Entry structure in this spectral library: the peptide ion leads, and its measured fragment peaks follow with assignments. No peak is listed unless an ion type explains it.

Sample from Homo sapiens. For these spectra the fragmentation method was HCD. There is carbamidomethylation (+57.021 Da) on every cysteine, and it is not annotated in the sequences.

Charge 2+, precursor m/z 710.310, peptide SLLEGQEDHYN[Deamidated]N
133.061	149	y1
136.076	190	Imm-Y
173.129	999	a2
201.124	952	b2
215.140	222	LE-CO internal
243.134	268	LE internal
314.209	242	b3
443.252	56	b4
548.213	113	y4
610.247	87	y10 2+
663.236	70	y5
792.281	115	y6
903.318	64	y7-NH3
920.332	65	y7
960.333	121	y8-NH3
977.363	535	y8
1088.400	136	y9-H2O
1106.402	411	y9
1202.464	57	y10-NH3
1219.490	281	y10
How sure: fairly high

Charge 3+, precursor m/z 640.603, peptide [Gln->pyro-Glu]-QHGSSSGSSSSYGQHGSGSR
110.072	281	Imm-H
136.077	273	Imm-Y
175.120	187	y1
221.105	538	a2
249.100	999	b2
300.648	267	y6 2+
306.120	367	b3
319.174	101	y3
365.159	146	a4
375.144	61	b4-H2O
393.150	324	b4
406.206	138	y4
462.176	170	b5-H2O
463.228	569	y5
474.719	158	y9 2+
480.188	49	b5
518.239	139	y10 2+
561.751	120	y11 2+
583.255	112	y6-NH3
600.286	446	y6
605.263	240	y12 2+
634.599	521	parent-H2O 3+
648.784	150	y13 2+
668.787	43	y14-NH3 2+
677.296	226	y14 2+
677.797	254	y14 2+ isotope
712.296	55	y15-NH3 2+
720.812	347	y15 2+
728.344	118	y7
755.818	39	y16-NH3 2+
764.328	211	y16 2+
764.825	248	y16 2+ isotope
785.367	389	y8
807.852	109	y17 2+
827.844	119	y18-NH3 2+
836.354	362	y18 2+
836.857	440	y18 2+ isotope
948.423	158	y9
954.355	112	b11-H2O
1035.453	146	y10
How sure: high